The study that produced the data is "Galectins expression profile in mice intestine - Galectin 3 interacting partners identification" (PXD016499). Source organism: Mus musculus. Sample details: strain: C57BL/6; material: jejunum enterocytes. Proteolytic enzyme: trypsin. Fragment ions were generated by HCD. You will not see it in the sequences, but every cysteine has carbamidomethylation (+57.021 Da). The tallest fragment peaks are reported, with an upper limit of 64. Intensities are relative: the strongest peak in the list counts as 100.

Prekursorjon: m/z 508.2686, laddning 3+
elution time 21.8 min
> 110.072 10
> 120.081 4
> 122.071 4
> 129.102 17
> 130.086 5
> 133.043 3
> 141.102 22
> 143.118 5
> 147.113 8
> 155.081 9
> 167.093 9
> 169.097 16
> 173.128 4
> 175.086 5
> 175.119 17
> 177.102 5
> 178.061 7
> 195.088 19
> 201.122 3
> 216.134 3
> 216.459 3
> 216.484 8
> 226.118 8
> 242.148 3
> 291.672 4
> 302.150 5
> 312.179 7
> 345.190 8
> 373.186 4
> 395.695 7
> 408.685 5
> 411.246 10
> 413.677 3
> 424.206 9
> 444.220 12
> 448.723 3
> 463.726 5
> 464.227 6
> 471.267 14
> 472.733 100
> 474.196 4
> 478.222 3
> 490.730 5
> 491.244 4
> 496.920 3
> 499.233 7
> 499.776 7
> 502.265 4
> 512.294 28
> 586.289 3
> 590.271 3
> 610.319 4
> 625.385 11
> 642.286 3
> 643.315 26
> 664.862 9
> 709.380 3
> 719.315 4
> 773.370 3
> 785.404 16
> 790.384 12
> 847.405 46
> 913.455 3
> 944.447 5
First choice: GHSKSIQCLTVHR [99%]
Error: +0.4 ppm
Explained intensity: 25%
Bonds covered: 8 of 12
Protein: WD repeat-containing protein 1 (Wdr1, O88342)
Organism: Mus musculus
Neutral mass: 1521.784 Da
Marked peaks: 175.12 [y1], 312.18 [y2], 411.25 [y3], 512.29 [y4], 625.39 [y5], 785.40 [y6], 913.46 [y7], 664.86 [y11²⁺], 195.09 [b2], 610.32 [b6], 448.72 [y7-NH3²⁺], 167.09 [a2], 502.27 [p-H2O³⁺], 110.07 [Imm-H], 133.04 [Imm-C(cam)]